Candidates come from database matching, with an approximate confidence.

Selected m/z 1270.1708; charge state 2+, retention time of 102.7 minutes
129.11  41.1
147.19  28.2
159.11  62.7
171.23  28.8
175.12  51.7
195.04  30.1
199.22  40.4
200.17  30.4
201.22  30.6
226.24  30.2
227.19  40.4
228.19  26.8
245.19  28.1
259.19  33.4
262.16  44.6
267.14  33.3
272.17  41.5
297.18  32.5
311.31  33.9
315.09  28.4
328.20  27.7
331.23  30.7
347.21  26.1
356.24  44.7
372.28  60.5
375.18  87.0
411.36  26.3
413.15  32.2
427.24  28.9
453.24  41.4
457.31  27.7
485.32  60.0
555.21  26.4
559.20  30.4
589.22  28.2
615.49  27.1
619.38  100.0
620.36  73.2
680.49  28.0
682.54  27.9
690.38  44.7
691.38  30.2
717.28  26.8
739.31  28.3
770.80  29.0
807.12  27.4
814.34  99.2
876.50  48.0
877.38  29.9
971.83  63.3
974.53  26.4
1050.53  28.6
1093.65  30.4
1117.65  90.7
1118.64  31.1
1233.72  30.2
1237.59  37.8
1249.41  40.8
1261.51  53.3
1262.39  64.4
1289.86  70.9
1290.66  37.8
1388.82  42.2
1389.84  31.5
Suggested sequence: LIEELWEHTVGDKLWAPTFVR (confident, 99%)
Modifications: none
Monoisotopic mass: 2538.3271 Da
Precursor mass error: -0.0 ppm
Explained intensity: 37%
Cleavages seen: 11 of 20
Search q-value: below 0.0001
Order not fixed by the main ion series: L5-H8, G11-D12, K13-L14, P17-V20
Fragment annotation: 159.11: W immonium, 175.12: y1, 199.22: a2, 227.19: b2, 328.20: a3, 356.24: b3, 457.31: a4, 485.32: b4, 619.38: y5, 690.38: y6, 876.50: y7, 877.38: y7 iso1, 1050.53: b8, 1117.65: y9, 1118.64: y9 iso1, 1261.51: parent-H2O^2, 1289.86: y11, 1290.66: y11 iso1, 1388.82: y12, 1389.84: y12 iso1

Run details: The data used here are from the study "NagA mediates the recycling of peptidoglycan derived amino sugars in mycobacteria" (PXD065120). Sample species: Mycolicibacterium smegmatis. Cells grown in 7H9 to OD600 0.8, lysed by lysozyme, bead-beating and sonication; proteins run briefly on SDS-PAGE, in-gel trypsin digestion; nanoLC on Orbitrap Fusion, HCD, label-free. Sample conditions: material: whole cells; medium: Middlebrook 7H9; time: mid-exponential phase (OD600 0.8); genotype: nagA deletion mutant. Digestion of the proteins employed trypsin. The peptides were measured on Orbitrap Fusion. Fragment tolerance: 0.5 m/z.